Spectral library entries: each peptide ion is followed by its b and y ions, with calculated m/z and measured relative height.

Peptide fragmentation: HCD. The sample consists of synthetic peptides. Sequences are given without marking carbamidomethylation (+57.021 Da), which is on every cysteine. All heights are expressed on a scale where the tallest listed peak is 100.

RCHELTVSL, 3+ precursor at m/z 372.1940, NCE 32
110.0706=5 [imm(H)]
132.1019=48 [y1]
219.1339=17 [y2]
227.6026=18 [b3++]
292.1239=100 [b4++]
317.1390=6 [b2]
348.6660=42 [b5++]
399.1898=13 [b6++]
448.7240=2 [b7++]
454.1979=51 [b3]
583.2405=63 [b4]
696.3246=16 [b5]
797.3723=12 [b6]

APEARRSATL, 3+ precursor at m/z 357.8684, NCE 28
132.1019=12 [y1]
169.0972=2 [b2]
233.1496=7 [y2]
263.1426=1 [b5++]
298.1397=1 [b3]
352.2141=1 [y6++]
384.7092=6 [b7++]
387.7327=42 [y7++]
391.2187=1 [y4]
420.2278=1 [b8++]
452.2540=63 [y8++]
470.7516=2 [b9++]
500.7803=100 [y9++]
547.3198=2 [y5]
903.5007=1 [y8]

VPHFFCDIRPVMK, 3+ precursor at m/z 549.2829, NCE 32
147.1128=31 [y1]
189.1145=1 [y3++]
197.1284=14 [b2]
278.1533=11 [y2]
315.6914=1 [y5++]
334.1874=10 [b3]
372.2335=100 [y6++]
377.2217=1 [y3]
429.7469=1 [y7++]
452.1945=1 [b7++]
474.2745=7 [y4]
481.2558=3 [b4]
509.7623=6 [y8++]
583.2964=18 [y9++]
586.7871=22 [b9++]
628.3242=1 [b5]
630.3755=4 [y5]
635.3135=12 [b10++]
656.8307=45 [y10++]
684.8477=7 [b11++]
725.3601=40 [y11++]
743.4597=10 [y6]
750.3679=4 [b12++]
773.8865=10 [y12++]
788.3549=1 [b6]
858.4866=4 [y7]
903.3818=7 [b7]
1018.5172=7 [y8]
1165.5857=8 [y9]
1172.5670=1 [b9]
1312.6541=4 [y10]

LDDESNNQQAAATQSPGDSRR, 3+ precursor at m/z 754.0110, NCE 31
175.1190=6 [y1]
229.1183=20 [b2]
344.1452=19 [b3]
344.1803=8 [y6++]
387.6963=10 [y7++]
418.2521=18 [y3]
473.1878=7 [b4]
502.2494=14 [y9++]
537.7679=12 [y10++]
573.2865=17 [y11++]
608.8051=24 [y12++]
672.8344=29 [y13++]
736.8636=47 [y14++]
793.8851=37 [y15++]
850.9066=45 [y16++]
894.4226=100 [y17++]
958.9439=30 [y18++]
1016.4574=68 [y19++]
1073.9708=57 [y20++]

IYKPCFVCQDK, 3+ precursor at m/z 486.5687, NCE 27
147.1128=14 [y1]
262.1397=3 [y2]
275.6181=2 [y4++]
277.1547=5 [b2]
390.1983=3 [y3]
405.2044=3 [b6++]
454.7386=2 [b7++]
527.2283=57 [y8++]
550.2290=22 [y4]
591.2758=61 [y9++]
649.2974=10 [y5]
672.8074=100 [y10++]
796.3658=9 [y6]
809.4014=6 [b6]
956.3964=4 [y7]
1053.4492=84 [y8]

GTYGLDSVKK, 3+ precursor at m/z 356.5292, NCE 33
147.1128=74 [y1]
159.0764=32 [b2]
231.1577=6 [y4++]
275.2078=76 [y2]
288.6712=5 [y5++]
345.2133=11 [y6++]
373.7240=17 [y7++]
374.2762=15 [y3]
455.2556=6 [y8++]
461.3082=53 [y4]
576.3351=100 [y5]
689.4192=24 [y6]
746.4407=71 [y7]

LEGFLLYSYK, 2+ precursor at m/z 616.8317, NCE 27
147.1128=12 [y1]
243.1339=87 [b2]
300.1554=17 [b3]
310.1761=4 [y2]
397.2082=12 [y3]
447.2238=14 [b4]
467.2577=4 [y7++]
495.7684=5 [y8++]
560.2715=35 [y4]
673.3555=27 [y5]
786.4396=33 [y6]
836.4553=8 [b7]
933.5081=9 [y7]
990.5295=100 [y8]
1119.5721=17 [y9]

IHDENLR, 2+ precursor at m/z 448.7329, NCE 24
175.1190=1 [y1]
251.1503=24 [b2]
288.2030=1 [y2]
366.1772=2 [b3]
392.1908=100 [y6++]
402.2459=2 [y3]
495.2198=1 [b4]
531.2885=6 [y4]
609.2627=1 [b5]
646.3155=54 [y5]
722.3468=1 [b6]
783.3744=5 [y6]